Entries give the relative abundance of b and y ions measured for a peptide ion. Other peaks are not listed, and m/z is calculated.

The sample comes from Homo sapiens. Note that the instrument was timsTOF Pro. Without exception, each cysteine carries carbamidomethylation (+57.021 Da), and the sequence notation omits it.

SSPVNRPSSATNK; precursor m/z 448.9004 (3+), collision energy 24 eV
(261.156 64) [y2]
(362.203 84) [y3]
(487.754 52) [y9^2+]
(537.289 71) [y10^2+]
(585.815 100) [y11^2+]
(629.331 88) [y12^2+]
(704.357 36) [y7]
(974.501 33) [y9]
(1073.570 7) [y10]

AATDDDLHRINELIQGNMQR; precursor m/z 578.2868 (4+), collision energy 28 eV
(303.178 90) [y2]
(367.174 56) [y6^2+]
(434.218 45) [y3]
(474.183 94) [b5]
(548.261 65) [y4]
(605.282 31) [y5]
(611.794 74) [b11^2+]
(676.315 68) [b12^2+]
(702.294 61) [b7]
(732.857 100) [b13^2+]
(733.341 32) [y6]
(789.400 67) [b14^2+]
(846.425 61) [y7]
(853.429 61) [b15^2+]

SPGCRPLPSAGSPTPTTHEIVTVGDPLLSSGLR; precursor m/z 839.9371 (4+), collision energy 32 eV
(384.695 54) [b7^2+]
(402.144 22) [b4]
(421.758 100) [y8^2+]
(432.257 52) [y4]
(433.221 46) [b8^2+]
(476.737 59) [b9^2+]
(512.256 79) [b10^2+]
(519.289 86) [y5]
(540.766 42) [b11^2+]
(557.317 38) [y11^2+]
(558.245 33) [b5]
(584.282 42) [b12^2+]
(607.841 80) [y12^2+]
(632.373 16) [y6]
(655.298 20) [b6]
(683.333 48) [b14^2+]
(745.457 38) [y7]
(768.382 26) [b7]
(778.438 48) [y15^2+]
(782.383 42) [b16^2+]
(842.509 39) [y8]
(865.435 34) [b8]
(897.491 57) [y17^2+]
(952.467 6) [b9]
(957.536 20) [y9]
(996.542 46) [y19^2+]
(1014.558 56) [y10]
(1023.504 7) [b10]
(1072.034 51) [b21^2+]
(1080.526 38) [b11]
(1095.592 65) [y21^2+]
(1113.626 24) [y11]
(1122.557 40) [b22^2+]
(1167.557 44) [b12]
(1172.092 34) [b23^2+]
(1214.674 33) [y12]
(1258.116 51) [b25^2+]
(1313.742 20) [y13]

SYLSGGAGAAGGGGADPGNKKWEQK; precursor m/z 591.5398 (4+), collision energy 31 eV
(590.293 40) [y4]
(679.347 95) [y12^2+]
(693.320 97) [b8]
(736.368 68) [y14^2+]
(864.427 83) [y18^2+]
(899.945 93) [y19^2+]
(1114.600 100) [y9]

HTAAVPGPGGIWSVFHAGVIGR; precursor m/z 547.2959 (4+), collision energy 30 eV
(239.114 54) [b2]
(310.151 35) [b3]
(355.209 49) [y7^2+]
(381.188 100) [b4]
(428.743 62) [y8^2+]
(478.277 54) [y9^2+]
(480.257 40) [b5]
(501.314 25) [y5]
(521.793 45) [y10^2+]
(572.352 78) [y6]
(614.833 49) [y11^2+]
(616.315 34) [b13^2+]
(634.331 33) [b7]
(699.886 44) [y13^2+]
(709.410 71) [y7]
(728.396 38) [y14^2+]
(776.923 46) [y15^2+]
(805.434 47) [y16^2+]
(845.426 31) [b10]
(856.479 68) [y8]
(955.547 38) [y9]
(1042.579 28) [y10]
(1228.659 33) [y11]